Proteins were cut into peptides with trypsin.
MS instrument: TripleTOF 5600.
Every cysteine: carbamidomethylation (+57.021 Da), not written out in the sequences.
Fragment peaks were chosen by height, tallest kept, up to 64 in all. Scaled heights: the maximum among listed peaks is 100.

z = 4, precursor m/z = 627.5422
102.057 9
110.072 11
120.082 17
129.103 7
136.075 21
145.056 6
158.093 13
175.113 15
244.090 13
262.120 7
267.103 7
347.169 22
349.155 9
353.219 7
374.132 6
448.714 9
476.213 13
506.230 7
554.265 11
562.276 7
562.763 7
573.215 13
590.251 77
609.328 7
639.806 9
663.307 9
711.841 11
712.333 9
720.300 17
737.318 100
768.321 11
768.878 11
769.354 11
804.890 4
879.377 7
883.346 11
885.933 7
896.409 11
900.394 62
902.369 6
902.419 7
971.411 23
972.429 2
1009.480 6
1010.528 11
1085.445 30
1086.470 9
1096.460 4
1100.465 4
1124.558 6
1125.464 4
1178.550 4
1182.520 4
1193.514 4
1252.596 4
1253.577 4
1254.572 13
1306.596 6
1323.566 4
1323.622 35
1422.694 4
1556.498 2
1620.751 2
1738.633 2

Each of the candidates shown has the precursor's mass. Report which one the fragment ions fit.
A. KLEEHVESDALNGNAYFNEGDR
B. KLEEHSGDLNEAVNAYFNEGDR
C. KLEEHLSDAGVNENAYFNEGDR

Candidate B: KLEEHSGDLNEAVNAYFNEGDR. Ion types: b and y; matched: 11 for A, 17 for B and 12 for C.

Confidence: secure
Peak assignments: 347.169 is y3 +GDR, 476.213 is y4 +E, 590.251 is y5 +N, 737.318 is y6 +F, 900.394 is y7 +Y, 971.411 is y8 +A, 1085.445 is y9 +N, 896.409 is b8, 448.714 is b8²⁺, 1009.480 is b9 +L, 562.276 is b10²⁺ +N, 1252.596 is b11 +E, 1323.622 is b12 +A, 1422.694 is b13 +V, 711.841 is b13²⁺, 768.878 is b14²⁺ +N, 885.933 is b16²⁺ +AY, 158.093 is y1-NH3, 573.215 is y5-NH3, 720.300 is y6-NH3, 883.346 is y7-NH3, 353.219 is b3-H2O, 879.377 is b8-NH3, 1306.596 is b12-NH3, 262.120 is internal-FN, 349.155 is internal-NAY, 110.072 is immonium H, 120.082 is immonium F, 136.075 is immonium Y